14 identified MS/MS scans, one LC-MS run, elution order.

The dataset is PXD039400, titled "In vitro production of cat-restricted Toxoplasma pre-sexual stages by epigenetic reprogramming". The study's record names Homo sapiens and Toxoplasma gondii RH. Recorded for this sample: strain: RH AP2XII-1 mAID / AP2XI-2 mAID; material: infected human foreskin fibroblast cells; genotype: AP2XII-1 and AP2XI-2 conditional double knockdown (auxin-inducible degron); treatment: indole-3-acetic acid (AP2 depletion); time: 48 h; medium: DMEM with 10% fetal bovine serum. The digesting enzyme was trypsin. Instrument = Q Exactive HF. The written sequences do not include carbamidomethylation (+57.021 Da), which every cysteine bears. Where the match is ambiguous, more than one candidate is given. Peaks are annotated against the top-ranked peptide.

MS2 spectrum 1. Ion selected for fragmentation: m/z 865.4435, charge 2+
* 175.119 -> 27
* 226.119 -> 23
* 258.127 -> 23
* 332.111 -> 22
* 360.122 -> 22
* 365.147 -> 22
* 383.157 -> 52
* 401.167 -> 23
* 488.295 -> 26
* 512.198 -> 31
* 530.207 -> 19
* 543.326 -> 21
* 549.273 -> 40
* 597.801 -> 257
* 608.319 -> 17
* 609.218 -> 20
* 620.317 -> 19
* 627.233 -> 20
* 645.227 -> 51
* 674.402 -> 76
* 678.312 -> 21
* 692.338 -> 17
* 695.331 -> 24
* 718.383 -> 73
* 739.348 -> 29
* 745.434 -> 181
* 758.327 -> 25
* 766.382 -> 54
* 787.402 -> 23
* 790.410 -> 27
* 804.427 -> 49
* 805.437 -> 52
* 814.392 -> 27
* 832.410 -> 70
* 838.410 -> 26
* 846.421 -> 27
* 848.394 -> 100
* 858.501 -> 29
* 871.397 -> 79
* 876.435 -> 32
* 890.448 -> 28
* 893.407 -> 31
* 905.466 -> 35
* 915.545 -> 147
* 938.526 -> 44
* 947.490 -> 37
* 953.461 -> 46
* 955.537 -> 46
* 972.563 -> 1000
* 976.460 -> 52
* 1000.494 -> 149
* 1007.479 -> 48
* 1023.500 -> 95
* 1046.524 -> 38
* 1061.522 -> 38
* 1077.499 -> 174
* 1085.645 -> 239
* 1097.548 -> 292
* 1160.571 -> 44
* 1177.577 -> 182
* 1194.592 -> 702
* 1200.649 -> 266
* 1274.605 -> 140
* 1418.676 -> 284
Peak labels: y1 +R at 175.12; y4 +ANK at 488.30; y6 +SV at 674.40; y7 +A at 745.43; y8 +L at 858.50; y9 +G at 915.55; y10 +G at 972.56; y11 +I at 1085.65; y11^2 at 543.33; y12 +D at 1200.65; b4 at 401.17; b5 +E at 530.21; b6 +D at 645.23; b7 +I at 758.33; y10-NH3 at 955.54; b4-H2O at 383.16; b5-H2O at 512.20; b6-H2O at 627.23; internal SED at 332.11
Sequence: [Gln->pyro-Glu]-QTTSEDIGGLASVANKR (99%)

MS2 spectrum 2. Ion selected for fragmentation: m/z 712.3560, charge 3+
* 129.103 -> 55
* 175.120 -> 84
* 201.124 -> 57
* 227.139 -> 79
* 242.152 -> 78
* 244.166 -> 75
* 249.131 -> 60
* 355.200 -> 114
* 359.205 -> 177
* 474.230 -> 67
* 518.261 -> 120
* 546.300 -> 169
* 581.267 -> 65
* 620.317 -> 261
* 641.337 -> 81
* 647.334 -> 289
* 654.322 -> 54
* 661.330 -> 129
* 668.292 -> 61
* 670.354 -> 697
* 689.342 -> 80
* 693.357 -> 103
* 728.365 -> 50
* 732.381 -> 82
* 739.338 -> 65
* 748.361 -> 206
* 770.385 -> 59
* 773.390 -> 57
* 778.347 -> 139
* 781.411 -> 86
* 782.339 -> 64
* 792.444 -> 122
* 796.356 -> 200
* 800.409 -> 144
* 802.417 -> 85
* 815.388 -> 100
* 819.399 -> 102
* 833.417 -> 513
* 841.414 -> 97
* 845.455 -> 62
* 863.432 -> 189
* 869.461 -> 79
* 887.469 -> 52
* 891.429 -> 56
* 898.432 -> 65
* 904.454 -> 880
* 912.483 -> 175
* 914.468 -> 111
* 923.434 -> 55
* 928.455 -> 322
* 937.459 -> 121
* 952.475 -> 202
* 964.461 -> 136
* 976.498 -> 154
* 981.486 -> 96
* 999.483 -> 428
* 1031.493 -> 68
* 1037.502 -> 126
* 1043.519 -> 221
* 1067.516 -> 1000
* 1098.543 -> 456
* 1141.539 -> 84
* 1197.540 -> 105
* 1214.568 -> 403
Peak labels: y1 +R at 175.12; y5 at 641.34; y6 +E at 770.39; y7 +A at 841.41; y8 +S at 928.46; y9 +A at 999.48; y10 +V at 1098.54; y12^2 +LQ at 670.35; b6 at 581.27; b8 +QS at 796.36; b10 +LQ at 1037.50; y9-H2O at 981.49; b8-H2O at 778.35; b9-H2O at 891.43; b15-NH3^2 at 739.34
Sequence: AHADVSQSLQVASAELSEHR (90%)

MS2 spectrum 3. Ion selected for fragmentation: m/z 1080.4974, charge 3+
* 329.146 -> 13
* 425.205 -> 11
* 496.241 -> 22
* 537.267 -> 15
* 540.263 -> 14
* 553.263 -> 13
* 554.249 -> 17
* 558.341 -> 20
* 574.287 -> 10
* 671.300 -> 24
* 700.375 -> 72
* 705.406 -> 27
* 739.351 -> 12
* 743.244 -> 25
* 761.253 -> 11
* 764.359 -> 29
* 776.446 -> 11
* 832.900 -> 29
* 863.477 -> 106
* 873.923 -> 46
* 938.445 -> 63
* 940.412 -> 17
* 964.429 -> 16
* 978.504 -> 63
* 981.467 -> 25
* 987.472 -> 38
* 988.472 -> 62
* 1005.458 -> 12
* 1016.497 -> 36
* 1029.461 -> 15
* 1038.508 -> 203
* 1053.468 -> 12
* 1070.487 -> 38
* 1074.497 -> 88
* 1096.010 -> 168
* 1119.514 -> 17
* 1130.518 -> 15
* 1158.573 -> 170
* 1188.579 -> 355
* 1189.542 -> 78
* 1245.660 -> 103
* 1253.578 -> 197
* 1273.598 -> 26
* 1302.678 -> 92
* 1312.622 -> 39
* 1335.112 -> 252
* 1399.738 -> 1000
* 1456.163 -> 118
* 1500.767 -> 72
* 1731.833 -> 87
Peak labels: y6 at 764.36; y14^2 at 873.92; y15^2 +E at 938.45; y17^2 +TV at 1038.51; y18^2 +D at 1096.01; y20^2 +EW at 1253.58; y21^2 +Y at 1335.11; y23^2 +LE at 1456.16; b3 +QAE at 329.15; b4-NH3 at 425.21; b5-H2O at 553.26; b5-NH3 at 554.25; prec-H2O^3 at 1074.50
Sequence: QAELEYEWDTVELQQEEQARPEYEAR (90%)

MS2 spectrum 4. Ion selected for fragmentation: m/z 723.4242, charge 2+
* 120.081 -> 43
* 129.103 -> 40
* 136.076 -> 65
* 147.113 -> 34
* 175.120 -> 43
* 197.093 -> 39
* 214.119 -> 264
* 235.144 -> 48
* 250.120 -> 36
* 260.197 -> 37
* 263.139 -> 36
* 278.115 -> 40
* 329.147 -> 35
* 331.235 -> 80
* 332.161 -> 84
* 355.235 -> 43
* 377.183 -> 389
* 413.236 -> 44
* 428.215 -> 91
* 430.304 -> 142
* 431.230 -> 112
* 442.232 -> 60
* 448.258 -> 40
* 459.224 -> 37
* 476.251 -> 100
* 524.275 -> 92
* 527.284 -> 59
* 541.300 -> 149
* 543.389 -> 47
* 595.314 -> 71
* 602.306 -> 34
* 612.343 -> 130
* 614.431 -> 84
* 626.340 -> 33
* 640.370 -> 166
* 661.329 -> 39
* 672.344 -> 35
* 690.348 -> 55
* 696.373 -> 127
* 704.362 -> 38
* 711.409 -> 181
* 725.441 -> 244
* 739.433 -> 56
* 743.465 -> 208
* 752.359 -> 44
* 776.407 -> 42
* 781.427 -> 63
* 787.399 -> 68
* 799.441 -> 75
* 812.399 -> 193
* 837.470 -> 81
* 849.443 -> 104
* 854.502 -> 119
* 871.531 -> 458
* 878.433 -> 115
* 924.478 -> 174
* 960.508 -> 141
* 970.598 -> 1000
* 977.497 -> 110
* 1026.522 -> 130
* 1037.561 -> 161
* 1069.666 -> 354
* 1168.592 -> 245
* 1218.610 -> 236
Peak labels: y1 +K at 147.11; y2 +I at 260.20; y3 +A at 331.24; y4 +V at 430.30; y5 +I at 543.39; y6 +A at 614.43; y7 +E at 743.47; y8 +Q at 871.53; y9 +V at 970.60; y10 +V at 1069.67; b2 +VN at 214.12; b3 +Y at 377.18; b4 +V at 476.25; y1-H2O at 129.10; y8-NH3 at 854.50; b2-NH3 at 197.09; b4-NH3 at 459.22; a4 at 448.26; internal YV-CO at 235.14; internal NY-CO at 250.12; internal YV at 263.14; internal NY at 278.12; internal QEA at 329.15; internal AIVA at 355.24; internal VQEA at 428.22; internal QEAI at 442.23; immonium Y at 136.08
Sequence: VNYVVQEAIVAIK (99%)

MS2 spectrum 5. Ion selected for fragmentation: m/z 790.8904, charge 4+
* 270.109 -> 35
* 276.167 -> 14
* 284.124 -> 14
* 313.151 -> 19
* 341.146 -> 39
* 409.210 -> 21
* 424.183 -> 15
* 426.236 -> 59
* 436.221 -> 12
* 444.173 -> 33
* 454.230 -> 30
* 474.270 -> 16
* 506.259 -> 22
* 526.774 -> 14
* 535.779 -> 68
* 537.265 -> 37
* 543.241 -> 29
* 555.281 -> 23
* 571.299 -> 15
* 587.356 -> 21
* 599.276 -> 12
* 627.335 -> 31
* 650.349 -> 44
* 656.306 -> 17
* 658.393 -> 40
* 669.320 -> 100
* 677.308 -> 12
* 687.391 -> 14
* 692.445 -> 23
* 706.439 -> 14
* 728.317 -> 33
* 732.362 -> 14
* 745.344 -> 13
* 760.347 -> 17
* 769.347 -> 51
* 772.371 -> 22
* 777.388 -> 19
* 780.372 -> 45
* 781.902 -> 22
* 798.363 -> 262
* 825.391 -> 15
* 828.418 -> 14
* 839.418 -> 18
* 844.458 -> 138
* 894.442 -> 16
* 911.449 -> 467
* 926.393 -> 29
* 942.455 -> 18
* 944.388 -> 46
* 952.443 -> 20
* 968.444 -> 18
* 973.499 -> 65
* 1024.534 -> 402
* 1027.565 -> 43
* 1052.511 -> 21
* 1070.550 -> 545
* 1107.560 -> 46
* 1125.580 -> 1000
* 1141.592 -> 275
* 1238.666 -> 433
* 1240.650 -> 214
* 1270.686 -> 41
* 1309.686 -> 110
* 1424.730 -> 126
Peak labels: y4 at 474.27; y5 +L at 587.36; y6 +A at 658.39; y8 +GE at 844.46; y9 +E at 973.50; y10 +P at 1070.55; y10^2 at 535.78; y11 +A at 1141.59; y11^2 at 571.30; y12 +V at 1240.65; b4 at 444.17; b5 +V at 543.24; b7 +GQ at 728.32; b9 +SE at 944.39; y10-H2O^2 at 526.77; b9-H2O at 926.39; internal PEG at 284.12
Sequence: NEEAVGQSELASLASSM[Oxidation]TVVAPEGEALEVAR (90%)
Probably mixed in: GPDALTLLEYTETR (2+), giving b3 at 270.11; y2 at 276.17; b4 at 341.15; b5 at 454.23; y4 at 506.26; b6 at 555.28; y5 at 669.32; y6 at 798.36; y7 at 911.45; y8 at 1024.53; y9 at 1125.58; y10 at 1238.67; y12 at 1424.73

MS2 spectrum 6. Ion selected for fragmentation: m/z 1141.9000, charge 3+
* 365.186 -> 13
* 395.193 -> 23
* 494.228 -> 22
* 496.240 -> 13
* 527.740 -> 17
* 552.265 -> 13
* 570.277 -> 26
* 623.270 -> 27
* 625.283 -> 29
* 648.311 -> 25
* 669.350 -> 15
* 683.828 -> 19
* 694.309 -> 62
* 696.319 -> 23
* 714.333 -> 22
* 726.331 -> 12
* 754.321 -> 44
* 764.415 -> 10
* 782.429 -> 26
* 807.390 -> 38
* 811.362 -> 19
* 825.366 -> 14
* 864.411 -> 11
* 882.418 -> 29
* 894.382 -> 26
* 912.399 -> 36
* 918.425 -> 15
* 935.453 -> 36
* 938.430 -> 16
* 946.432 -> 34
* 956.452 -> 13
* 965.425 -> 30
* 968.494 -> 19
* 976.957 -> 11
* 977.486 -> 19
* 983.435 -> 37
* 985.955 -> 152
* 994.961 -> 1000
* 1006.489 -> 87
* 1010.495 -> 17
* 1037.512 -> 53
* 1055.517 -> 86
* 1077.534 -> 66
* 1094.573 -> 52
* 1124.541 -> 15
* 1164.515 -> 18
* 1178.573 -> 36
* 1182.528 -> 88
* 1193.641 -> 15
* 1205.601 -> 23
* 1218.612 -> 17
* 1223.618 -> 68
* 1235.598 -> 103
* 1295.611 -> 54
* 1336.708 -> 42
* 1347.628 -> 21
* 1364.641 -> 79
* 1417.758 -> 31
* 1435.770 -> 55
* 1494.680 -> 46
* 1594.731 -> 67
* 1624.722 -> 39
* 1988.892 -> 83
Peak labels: y3 +MSK at 365.19; y4 +E at 494.23; y5 +E at 623.27; y6 +A at 694.31; y7 +I at 807.39; y8 +Q at 935.45; y9 +A at 1006.49; y10 +A at 1077.53; y11 +T at 1178.57; y12 +G at 1235.60; y13 +E at 1364.64; y15 +TE at 1594.73; y18^2 +PAE at 946.43; y19^2 +P at 994.96; b6 at 669.35; b7 +L at 782.43; b9 +EG at 968.49; b10 +S at 1055.52; b12 +PA at 1223.62; b13 +L at 1336.71; b14 +V at 1435.77; y7-H2O^2 at 395.19; y8-NH3 at 918.43; y19-H2O^2 at 985.96; b7-H2O at 764.42; b10-H2O at 1037.51; b12-H2O at 1205.60; b14-H2O at 1417.76; internal PPAET at 496.24; internal PETLE at 570.28; internal PPAETE at 625.28
Sequence: VLEPETLEGSPALVPPAETEEGTAAQIAEEMSK (99%)

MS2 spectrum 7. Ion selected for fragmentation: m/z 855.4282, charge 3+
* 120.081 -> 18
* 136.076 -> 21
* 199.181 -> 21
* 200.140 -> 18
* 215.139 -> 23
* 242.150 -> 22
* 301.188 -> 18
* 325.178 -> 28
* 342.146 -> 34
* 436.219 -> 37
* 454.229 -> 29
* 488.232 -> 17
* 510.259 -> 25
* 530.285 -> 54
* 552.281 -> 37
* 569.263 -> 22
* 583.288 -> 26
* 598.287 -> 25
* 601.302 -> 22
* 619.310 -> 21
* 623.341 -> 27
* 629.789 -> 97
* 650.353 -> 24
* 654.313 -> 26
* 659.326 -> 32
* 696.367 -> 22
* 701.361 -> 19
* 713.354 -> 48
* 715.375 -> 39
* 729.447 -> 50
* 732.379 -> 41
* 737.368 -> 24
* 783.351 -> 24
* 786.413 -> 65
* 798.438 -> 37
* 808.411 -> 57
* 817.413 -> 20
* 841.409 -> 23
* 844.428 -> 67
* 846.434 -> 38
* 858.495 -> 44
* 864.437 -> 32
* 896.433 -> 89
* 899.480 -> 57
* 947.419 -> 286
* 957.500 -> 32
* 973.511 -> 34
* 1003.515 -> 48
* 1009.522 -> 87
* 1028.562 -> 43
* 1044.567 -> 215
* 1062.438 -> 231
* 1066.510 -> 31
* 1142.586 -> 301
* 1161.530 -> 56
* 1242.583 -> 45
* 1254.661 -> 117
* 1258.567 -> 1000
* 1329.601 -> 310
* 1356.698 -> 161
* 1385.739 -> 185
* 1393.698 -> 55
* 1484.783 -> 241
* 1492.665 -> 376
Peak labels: y4 at 530.29; y5 +E at 659.33; y8 +GCA at 947.42; y9 +D at 1062.44; y11 +PV at 1258.57; y11^2 at 629.79; y12 +A at 1329.60; y13 +Y at 1492.67; b5 at 619.31; b4-H2O at 454.23; b5-H2O at 601.30; b6-NH3 at 715.38; b12-H2O at 1385.74; a2 at 215.14; internal IQ at 242.15; immonium F at 120.08; immonium Y at 136.08
Sequence: EIQTFLLQVYAPVDGCAEAFHR (90%)

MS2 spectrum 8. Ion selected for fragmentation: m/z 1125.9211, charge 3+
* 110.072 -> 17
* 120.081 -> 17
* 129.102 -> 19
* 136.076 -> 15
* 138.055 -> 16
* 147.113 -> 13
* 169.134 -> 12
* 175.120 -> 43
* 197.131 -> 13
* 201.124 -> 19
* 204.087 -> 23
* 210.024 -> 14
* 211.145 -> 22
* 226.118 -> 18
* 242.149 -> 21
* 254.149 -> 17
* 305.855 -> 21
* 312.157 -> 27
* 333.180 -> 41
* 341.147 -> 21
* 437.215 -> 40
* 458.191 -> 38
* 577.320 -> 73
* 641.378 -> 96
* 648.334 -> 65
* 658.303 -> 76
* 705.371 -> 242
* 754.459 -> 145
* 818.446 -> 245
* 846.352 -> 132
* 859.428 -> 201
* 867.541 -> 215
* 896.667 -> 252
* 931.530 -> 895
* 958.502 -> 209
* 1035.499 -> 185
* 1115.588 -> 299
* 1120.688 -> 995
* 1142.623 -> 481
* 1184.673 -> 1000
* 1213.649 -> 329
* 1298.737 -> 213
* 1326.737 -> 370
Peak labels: y1 +R at 175.12; y5 at 577.32; y7 +GA at 705.37; y8 +L at 818.45; y9 +I at 931.53; y12 +PGV at 1184.67; y13 +N at 1298.74; b8 at 859.43; b9 +V at 958.50; b11 +IA at 1142.62; b12 +A at 1213.65; b13 +I at 1326.74; y8-CH4SO at 754.46; y9-CH4SO at 867.54; y12-CH4SO at 1120.69; internal LGA at 242.15; internal PGV at 254.15; immonium H at 110.07; immonium Y at 136.08
Sequence: YTLTHGSVVIAAITSCTNTSNPGVILGAAM[Oxidation]LAR (90%)

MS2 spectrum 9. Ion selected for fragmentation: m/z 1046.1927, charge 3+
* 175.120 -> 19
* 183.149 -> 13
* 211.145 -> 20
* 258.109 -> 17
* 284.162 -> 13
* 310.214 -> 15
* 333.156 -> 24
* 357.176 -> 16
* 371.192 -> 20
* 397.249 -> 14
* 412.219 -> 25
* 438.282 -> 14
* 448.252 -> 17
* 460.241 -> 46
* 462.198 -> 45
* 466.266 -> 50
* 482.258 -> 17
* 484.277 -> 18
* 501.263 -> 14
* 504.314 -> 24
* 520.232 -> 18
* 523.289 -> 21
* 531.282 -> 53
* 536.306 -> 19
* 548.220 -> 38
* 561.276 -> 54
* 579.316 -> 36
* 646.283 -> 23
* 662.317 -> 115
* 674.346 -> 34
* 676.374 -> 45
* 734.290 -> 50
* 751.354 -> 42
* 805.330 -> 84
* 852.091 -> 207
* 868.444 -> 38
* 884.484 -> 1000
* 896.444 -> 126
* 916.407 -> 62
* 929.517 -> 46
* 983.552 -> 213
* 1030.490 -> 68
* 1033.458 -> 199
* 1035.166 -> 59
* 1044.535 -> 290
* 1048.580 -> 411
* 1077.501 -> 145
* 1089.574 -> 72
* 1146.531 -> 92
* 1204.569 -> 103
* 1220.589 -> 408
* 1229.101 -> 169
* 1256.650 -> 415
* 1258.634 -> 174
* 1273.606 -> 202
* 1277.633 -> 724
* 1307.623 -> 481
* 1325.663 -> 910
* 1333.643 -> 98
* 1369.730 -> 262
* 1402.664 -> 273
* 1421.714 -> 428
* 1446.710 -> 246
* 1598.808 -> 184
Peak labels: y1 +R at 175.12; y8 at 884.48; y9 +V at 983.55; y11 +CL at 1256.65; y12 +L at 1369.73; y14 +ND at 1598.81; y15^2 +H at 868.44; b5 at 548.22; b7 +GE at 734.29; b8 +A at 805.33; b11 +LDL at 1146.53; b20^2 at 1077.50; y12-H2O^2 at 676.37; internal GEA at 258.11; internal GEAL at 371.19
Sequence: [Gln->pyro-Glu]-QNGQHGEALDLLAAHNDLCLVPGEELALR (90%)
Probably mixed in: LPVSSPPPLVGDVCTLVEGGDDRIEAPSEK (3+), giving b2 at 211.15; b3 at 310.21; y4 at 460.24; b5 at 484.28; y9 at 1044.54; y12 at 1273.61

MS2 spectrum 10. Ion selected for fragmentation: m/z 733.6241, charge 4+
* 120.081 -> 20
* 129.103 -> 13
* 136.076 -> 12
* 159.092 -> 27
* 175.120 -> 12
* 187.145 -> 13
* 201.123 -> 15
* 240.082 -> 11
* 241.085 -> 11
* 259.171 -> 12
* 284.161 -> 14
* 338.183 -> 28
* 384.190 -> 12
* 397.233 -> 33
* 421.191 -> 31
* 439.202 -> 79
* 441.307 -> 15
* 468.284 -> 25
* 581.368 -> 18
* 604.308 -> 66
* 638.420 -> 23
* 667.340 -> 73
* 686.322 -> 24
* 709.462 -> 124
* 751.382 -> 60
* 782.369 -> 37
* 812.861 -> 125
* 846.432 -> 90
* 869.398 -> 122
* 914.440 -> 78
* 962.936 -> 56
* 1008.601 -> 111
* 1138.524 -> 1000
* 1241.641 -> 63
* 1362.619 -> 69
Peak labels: y1 +R at 175.12; y2 +Y at 338.18; y5 +SIE at 667.34; y6 +D at 782.37; y9 +PCV at 1138.52; y11 +SH at 1362.62; y13^2 +DF at 812.86; y14^2 +L at 869.40; b6 at 638.42; b7 +A at 709.46; b10 +LGE at 1008.60; internal SI at 201.12; internal PSV at 284.16; internal PSVLA at 468.28; internal PSVLAL at 581.37; immonium F at 120.08; immonium Y at 136.08; immonium W at 159.09
Sequence: KLPSVLALGEWLDFSHPCVDSIEYR (90%)

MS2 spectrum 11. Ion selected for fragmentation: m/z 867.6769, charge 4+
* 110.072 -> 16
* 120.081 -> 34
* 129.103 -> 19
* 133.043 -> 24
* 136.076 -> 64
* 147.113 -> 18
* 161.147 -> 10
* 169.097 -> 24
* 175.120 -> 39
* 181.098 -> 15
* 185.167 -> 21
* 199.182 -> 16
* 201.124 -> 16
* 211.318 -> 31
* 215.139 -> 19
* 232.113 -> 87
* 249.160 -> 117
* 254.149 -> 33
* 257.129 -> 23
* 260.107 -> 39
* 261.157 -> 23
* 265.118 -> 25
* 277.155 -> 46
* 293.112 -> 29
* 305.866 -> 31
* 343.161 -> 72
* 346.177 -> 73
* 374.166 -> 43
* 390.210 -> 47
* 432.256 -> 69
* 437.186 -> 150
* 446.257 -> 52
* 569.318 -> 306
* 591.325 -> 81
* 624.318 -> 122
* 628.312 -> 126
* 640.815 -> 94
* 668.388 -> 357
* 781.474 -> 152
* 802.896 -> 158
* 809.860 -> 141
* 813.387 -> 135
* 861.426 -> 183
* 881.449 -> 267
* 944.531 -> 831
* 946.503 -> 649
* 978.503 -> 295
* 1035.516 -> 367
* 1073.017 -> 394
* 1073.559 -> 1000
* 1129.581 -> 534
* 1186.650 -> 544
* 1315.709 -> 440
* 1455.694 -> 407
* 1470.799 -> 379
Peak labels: y1 +R at 175.12; y4 +SVA at 432.26; y5 +H at 569.32; y6 +V at 668.39; y7 +L at 781.47; y7^3 at 261.16; y8 +Y at 944.53; y9 +E at 1073.56; y10 +L at 1186.65; y11 +E at 1315.71; b2 +LY at 277.16; b3 +C at 437.19; a2 at 249.16; internal CV-CO at 232.11; internal CV at 260.11; internal YE-CO at 265.12; internal YE at 293.11; internal PEFLH at 624.32; immonium H at 110.07; immonium F at 120.08; immonium C(cam) at 133.04; immonium Y at 136.08
Sequence: LYCVYEPEFLHLCTAGQAELEYLVHSVAR (90%)

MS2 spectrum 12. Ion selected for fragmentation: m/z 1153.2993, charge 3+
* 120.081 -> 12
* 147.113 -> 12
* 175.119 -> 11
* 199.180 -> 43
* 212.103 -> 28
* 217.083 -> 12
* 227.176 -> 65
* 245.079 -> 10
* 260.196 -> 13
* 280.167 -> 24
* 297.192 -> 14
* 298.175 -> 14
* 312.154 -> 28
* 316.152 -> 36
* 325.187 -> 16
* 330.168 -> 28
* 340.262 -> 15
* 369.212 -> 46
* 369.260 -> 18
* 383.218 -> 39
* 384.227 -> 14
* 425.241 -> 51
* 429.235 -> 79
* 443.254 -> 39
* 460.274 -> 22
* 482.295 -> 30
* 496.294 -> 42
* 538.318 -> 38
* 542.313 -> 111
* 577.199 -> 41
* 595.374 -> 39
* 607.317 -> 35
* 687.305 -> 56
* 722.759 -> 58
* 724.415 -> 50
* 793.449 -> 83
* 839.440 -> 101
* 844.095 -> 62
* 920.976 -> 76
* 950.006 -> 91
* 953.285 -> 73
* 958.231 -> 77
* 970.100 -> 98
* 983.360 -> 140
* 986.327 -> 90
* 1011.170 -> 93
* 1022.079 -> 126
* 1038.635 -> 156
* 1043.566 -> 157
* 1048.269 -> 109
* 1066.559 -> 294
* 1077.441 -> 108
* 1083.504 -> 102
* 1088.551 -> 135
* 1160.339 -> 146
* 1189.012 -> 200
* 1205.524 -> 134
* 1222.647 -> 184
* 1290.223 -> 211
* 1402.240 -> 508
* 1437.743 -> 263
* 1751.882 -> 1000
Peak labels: y1 +R at 175.12; y3 +AH at 383.22; y4 +L at 496.29; y5 +V at 595.37; y6 +E at 724.42; y7 +D at 839.44; y9 +VQ at 1066.56; y11 +GV at 1222.65; y13 +NT at 1437.74; y15 +WQ at 1751.88; y25^2 at 1402.24; b2 +IL at 227.18; b3 +I at 340.26; y19-NH3^2 at 1088.55; b5-H2O at 538.32; a2 at 199.18; internal SE at 217.08; internal DE at 245.08; internal VPT-H2O at 280.17; internal VPT at 298.18; internal ISE-H2O at 312.15; internal SEV at 316.15; internal ISE at 330.17; internal PTVA at 369.21; internal GVVQ at 384.23; internal ISEV at 429.24; internal PTVAI at 482.30
Sequence: ILISEVPTVAIETVQIWQNTGVVQDEVLAHR (90%)

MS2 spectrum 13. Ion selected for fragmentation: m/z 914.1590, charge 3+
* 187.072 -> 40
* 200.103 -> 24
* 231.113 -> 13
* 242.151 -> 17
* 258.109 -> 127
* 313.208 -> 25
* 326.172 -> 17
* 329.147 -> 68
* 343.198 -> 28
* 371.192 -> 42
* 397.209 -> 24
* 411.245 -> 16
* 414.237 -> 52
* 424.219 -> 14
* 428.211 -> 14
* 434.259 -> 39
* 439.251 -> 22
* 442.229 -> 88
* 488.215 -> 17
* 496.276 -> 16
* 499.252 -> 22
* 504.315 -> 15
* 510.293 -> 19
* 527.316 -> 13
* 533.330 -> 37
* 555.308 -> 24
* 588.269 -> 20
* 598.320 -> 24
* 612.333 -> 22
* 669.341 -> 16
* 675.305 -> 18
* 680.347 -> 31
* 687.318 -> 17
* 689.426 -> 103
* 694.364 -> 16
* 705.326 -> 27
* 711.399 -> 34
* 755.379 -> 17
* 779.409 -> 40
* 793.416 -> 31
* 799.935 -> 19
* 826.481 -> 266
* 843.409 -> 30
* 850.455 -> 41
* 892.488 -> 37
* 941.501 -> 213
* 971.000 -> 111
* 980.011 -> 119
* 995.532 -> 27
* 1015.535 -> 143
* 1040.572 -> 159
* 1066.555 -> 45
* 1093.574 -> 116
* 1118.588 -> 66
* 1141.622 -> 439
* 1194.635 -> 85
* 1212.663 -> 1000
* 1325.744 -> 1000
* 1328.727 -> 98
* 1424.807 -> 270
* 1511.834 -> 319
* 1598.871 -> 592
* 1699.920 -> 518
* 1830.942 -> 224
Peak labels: y4 at 434.26; y5 +V at 533.33; y7 +GV at 689.43; y8 +H at 826.48; y9 +D at 941.50; y10 +V at 1040.57; y11 +T at 1141.62; y12 +A at 1212.66; y13 +I at 1325.74; y14 +V at 1424.81; y15 +S at 1511.83; y16 +S at 1598.87; y16^2 at 799.94; y17 +T at 1699.92; y17^2 at 850.46; y18 +M at 1830.94; y19^2 +Q at 980.01; y20^2 +A at 1015.54; y22^2 +GV at 1093.57; b2 +GE at 187.07; b3 +A at 258.11; b4 +I at 371.19; b5 +A at 442.23; b6 +L at 555.31; b7 +G at 612.33; b8 +V at 711.40; y12-H2O at 1194.64; y12-NH3^2 at 598.32; y19-H2O^2 at 971.00; b5-H2O at 424.22; b10-H2O at 892.49; a4 at 343.20; a6 at 527.32; internal AQ at 200.10; internal ALG at 242.15
Sequence: GEAIALGVAQMTSSVIATVDHGVVSTVK (99%)

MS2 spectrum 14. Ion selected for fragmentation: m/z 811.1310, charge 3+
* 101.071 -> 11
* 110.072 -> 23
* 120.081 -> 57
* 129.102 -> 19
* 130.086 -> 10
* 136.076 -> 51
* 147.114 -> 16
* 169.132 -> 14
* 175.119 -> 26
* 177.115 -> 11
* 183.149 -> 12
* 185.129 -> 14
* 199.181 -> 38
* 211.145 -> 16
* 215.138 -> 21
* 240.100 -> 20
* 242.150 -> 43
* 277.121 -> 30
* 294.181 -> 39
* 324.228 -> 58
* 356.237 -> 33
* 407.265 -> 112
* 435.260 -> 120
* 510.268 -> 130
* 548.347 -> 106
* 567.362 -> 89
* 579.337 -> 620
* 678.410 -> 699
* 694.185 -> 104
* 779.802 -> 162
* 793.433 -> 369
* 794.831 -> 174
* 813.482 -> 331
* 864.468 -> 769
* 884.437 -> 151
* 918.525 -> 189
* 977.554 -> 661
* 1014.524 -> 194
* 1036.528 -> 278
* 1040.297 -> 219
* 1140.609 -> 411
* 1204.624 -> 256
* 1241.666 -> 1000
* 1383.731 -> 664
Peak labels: y1 +R at 175.12; y5 at 579.34; y6 +V at 678.41; y7 +D at 793.43; y8 +A at 864.47; y9 +L at 977.55; y10 +Y at 1140.61; y11 +T at 1241.67; y13 +AA at 1383.73; b4-H2O at 435.26; b5-H2O at 548.35; b8-NH3 at 918.53; internal PL-CO at 183.15; internal IA at 185.13; internal PL at 211.15; internal LQ at 242.15; internal PLI at 324.23; immonium Q at 101.07; immonium H at 110.07; immonium Y at 136.08
Sequence: EPLILLQQIAATYLADVPHAVR (90%)